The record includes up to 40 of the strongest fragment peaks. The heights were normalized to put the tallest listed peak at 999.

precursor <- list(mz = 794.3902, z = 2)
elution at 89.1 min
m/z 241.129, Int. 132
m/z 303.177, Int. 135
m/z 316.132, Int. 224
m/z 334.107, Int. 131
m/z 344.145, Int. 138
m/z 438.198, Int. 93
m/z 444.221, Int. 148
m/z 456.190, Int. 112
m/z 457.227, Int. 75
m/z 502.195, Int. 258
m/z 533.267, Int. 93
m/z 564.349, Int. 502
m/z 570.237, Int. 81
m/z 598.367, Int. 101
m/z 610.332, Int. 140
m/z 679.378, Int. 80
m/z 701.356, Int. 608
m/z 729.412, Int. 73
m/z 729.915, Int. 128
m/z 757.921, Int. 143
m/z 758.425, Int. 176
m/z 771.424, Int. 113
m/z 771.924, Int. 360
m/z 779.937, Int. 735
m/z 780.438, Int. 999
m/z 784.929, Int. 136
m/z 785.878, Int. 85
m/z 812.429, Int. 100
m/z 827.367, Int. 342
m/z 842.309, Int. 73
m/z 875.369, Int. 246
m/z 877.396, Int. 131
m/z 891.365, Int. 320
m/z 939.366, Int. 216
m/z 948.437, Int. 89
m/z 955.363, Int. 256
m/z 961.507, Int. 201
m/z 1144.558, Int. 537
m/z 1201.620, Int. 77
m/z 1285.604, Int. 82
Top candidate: GETRPVATNETEAGR
Match confidence: very strong
Mods: none
Molecular formula: C63H106N22O26
Error: +0.6 ppm
Share of listed intensity explained: 23%
Protein match: OmpA family protein (CT1353, Q8KCR0)
Species: Chlorobaculum tepidum
Order not fixed by the main ion series: G1-E2, T3-R4, P5-V6, N9-E10, T11-E12, A13-R15
Peak labels: [(303.177, "y3"), (533.267, "y5"), (877.396, "y8"), (948.437, "y9"), (1144.558, "y11"), (701.356, "y13^2"), (444.221, "b4"), (812.429, "b8"), (1285.604, "b12"), (785.878, "precursor-NH3^2")]

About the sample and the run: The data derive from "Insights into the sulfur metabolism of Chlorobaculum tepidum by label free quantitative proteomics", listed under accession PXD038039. Source species: Chlorobaculum tepidum TLS. Conditions of this sample: material: whole cell lysate; time: 40 hours post incubation. Protease used: trypsin. Fragmentation by HCD.